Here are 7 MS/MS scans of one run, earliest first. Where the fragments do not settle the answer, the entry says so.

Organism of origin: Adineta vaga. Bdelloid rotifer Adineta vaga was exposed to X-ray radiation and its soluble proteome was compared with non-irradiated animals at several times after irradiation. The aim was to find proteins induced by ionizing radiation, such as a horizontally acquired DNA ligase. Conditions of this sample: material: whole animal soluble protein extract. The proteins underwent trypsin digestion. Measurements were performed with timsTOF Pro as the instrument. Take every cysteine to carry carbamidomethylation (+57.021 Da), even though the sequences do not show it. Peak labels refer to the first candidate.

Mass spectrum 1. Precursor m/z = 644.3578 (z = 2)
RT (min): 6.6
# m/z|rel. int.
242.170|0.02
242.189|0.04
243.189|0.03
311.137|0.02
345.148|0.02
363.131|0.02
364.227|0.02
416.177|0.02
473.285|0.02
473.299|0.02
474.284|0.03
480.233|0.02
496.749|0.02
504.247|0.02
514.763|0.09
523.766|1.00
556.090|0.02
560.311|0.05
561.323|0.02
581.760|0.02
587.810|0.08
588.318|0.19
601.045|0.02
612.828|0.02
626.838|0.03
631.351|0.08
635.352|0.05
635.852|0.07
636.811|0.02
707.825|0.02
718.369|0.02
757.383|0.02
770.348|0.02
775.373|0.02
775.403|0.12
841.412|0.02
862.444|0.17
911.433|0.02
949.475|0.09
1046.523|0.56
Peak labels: none
Candidate: no reliable match
Precursor neutral mass: 1286.701 Da
Part of the spectrum fits: LKPSSGSASGAVAR (2+), giving y5 at 473.285; y7 at 631.351; y9 at 775.403; y10 at 862.444; y11 at 949.475; y12 at 1046.523

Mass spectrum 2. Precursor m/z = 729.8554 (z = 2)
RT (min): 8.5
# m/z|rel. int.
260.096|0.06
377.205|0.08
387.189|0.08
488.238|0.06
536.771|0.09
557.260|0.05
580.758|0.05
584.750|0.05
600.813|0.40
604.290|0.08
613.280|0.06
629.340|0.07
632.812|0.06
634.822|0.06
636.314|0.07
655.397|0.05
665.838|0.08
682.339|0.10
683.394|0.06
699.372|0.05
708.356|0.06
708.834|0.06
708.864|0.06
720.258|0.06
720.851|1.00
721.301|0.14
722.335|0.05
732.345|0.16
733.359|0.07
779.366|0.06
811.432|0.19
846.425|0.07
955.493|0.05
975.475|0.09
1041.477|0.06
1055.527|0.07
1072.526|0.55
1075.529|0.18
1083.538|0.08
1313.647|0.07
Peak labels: b3 at 387.189; y8 2+ at 488.238; y9 2+ at 536.771; y10 2+ at 600.813; b5 at 613.280; b6-H2O at 708.356; precursor-H2O 2+ at 720.851; y6 at 733.359; y7 at 846.425; y8 at 975.475; b9 at 1041.477; y9 at 1072.526
Candidate: EEKPELEADKDR (fairly high)
Modified residues: none
Calculated monoisotopic mass: 1457.6998 Da
Bond coverage: 6 of 11
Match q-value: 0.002
Precursor neutral mass: 1457.696 Da

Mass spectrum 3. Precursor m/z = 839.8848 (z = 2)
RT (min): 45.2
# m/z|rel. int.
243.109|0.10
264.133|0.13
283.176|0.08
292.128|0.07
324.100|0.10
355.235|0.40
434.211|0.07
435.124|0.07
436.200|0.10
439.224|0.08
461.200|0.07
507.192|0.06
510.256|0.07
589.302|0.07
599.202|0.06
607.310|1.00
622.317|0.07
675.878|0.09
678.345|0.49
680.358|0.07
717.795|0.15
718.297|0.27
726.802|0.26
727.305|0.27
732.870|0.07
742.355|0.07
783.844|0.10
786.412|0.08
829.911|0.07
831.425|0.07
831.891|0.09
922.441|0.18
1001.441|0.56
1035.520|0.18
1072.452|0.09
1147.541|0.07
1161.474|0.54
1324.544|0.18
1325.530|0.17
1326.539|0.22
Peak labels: none
Candidate: unknown
Precursor neutral mass: 1677.755 Da

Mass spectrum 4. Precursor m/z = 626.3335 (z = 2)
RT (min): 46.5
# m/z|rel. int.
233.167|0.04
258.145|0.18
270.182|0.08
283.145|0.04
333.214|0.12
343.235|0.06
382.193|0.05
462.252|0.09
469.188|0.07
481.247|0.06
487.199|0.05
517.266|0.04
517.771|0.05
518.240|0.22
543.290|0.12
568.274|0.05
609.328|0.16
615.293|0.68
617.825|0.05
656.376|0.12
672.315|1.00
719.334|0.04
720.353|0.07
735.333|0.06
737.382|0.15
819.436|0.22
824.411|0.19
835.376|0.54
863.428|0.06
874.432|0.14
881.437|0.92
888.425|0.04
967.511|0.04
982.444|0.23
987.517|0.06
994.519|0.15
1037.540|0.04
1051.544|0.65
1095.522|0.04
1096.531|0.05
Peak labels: none
Candidate: no confident match
Precursor neutral mass: 1250.652 Da
Part of the spectrum fits: GVLFYGPPGCGK (2+), giving b3 at 270.182; y5 at 518.240; y6 at 615.293; y7 at 672.315; y8 at 835.376; y9 at 982.444; y10 at 1095.522

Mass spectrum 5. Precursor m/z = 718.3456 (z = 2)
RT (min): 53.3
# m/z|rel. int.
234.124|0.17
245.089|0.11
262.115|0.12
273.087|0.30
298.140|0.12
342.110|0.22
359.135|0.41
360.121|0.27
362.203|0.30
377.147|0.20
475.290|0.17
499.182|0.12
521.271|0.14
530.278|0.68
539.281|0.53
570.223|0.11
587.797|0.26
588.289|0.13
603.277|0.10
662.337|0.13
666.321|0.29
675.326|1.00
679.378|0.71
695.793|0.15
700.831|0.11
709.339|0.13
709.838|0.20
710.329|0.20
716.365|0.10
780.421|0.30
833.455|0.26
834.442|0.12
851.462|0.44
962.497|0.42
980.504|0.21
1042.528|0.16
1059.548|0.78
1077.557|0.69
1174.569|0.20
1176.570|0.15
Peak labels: none
Candidate: unidentified
Precursor neutral mass: 1434.677 Da

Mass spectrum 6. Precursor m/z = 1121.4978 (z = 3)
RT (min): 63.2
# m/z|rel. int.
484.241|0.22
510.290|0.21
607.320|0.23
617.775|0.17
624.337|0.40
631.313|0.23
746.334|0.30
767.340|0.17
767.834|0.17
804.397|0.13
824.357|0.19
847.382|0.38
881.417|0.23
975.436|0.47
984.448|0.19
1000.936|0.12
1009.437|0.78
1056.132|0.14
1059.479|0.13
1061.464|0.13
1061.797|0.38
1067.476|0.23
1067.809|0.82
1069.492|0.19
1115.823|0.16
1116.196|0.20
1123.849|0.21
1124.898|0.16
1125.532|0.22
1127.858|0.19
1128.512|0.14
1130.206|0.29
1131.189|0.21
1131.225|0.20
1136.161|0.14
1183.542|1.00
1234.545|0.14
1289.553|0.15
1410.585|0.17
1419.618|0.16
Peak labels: none
Candidate: unassigned
Precursor neutral mass: 3361.472 Da

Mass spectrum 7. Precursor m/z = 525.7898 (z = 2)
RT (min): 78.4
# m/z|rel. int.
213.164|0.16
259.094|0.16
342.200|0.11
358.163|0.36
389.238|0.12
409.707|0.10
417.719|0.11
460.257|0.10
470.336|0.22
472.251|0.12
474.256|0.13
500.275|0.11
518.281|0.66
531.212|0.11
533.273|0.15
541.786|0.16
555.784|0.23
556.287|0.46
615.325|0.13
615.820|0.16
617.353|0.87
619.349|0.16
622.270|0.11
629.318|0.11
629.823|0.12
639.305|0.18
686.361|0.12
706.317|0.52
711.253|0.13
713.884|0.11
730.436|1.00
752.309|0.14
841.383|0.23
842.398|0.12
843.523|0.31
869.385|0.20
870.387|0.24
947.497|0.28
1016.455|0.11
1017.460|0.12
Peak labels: none
Candidate: no confident match
Precursor neutral mass: 1049.565 Da